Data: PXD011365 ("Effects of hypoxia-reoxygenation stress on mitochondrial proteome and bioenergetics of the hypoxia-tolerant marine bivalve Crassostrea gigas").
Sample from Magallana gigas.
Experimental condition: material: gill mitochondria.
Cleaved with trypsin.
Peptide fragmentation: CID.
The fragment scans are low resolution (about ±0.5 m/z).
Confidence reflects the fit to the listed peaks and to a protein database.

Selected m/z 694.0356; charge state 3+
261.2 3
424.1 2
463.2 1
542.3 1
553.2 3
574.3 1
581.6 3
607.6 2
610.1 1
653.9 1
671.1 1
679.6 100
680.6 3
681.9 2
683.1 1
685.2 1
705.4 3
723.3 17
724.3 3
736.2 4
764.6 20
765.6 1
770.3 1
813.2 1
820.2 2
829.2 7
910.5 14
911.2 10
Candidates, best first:
1) MEYEGIPVPANAIALINHK (90%)
Chemical formula: C94H150N24O27S | Monoisotopic mass: 2079.0823 Da | Mass error: +1.3 ppm | Residues whose order the peaks leave open: M1-E2, P7-V8, P9-K19
Ion assignments:
mz,ion
679.6,y13++
764.6,y15++
723.3,b6+
910.5,y17++
829.2,y16++
736.2,y14++
724.3,b6+ 13C
581.6,y11++
261.2,b2+
553.2,b4+
705.4,b6-H2O+
607.6,y17+++
424.1,b3+